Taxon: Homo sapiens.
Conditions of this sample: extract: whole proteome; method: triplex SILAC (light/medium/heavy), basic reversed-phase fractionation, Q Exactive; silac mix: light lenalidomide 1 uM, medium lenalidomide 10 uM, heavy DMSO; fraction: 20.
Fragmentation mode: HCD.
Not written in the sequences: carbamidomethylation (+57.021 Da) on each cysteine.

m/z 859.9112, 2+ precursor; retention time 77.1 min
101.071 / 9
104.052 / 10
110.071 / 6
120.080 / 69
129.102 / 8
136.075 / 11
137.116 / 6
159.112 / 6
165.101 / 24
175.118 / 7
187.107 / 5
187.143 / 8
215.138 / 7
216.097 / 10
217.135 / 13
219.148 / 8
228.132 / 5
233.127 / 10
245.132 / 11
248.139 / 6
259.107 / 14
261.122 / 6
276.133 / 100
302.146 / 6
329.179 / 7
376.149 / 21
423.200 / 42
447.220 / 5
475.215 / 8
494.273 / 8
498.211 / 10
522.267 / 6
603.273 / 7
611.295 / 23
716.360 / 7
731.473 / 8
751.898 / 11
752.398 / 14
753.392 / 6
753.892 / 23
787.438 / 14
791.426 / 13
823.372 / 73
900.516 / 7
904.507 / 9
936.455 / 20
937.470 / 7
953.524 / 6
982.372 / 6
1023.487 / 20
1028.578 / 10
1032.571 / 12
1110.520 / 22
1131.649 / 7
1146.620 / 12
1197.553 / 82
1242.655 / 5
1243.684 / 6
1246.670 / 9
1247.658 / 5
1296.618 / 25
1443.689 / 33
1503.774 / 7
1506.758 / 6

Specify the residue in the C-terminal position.
R, arginine.

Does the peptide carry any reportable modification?
The answer is no.

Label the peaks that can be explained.
imm. Q 101.071
imm. F 120.080
imm. Y 136.075
internal VS-28 159.112
y(1) 175.118
internal VS 187.107
a(2) 248.139
b(2)-17 259.107
b(2) 276.133
b(3) 423.200
a(4) 494.273
y(3) 498.211
b(4) 522.267
y(4) 611.295
y(6) 823.372
y(7) 936.455
y(8) 1023.487
y(9) 1110.520
y(10) 1197.553
y(11) 1296.618
y(12) 1443.689

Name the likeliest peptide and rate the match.
FQFVSSSLPDICYR [0.99]

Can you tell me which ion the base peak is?
The m/z 276.133 peak is b(2), meaning the first 2 residues (FQ), charge 1+.

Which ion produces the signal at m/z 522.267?
The ion b(4) gives the peak at m/z 522.267; it corresponds to the first 4 residues (FQFV), charge 1+.

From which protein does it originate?
CCHC-type zinc finger nucleic acid binding protein (CNBP, P62633), residues 43 to 56.

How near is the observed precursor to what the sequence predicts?
Theoretical m/z = 859.9140, thus error = -3.2 ppm.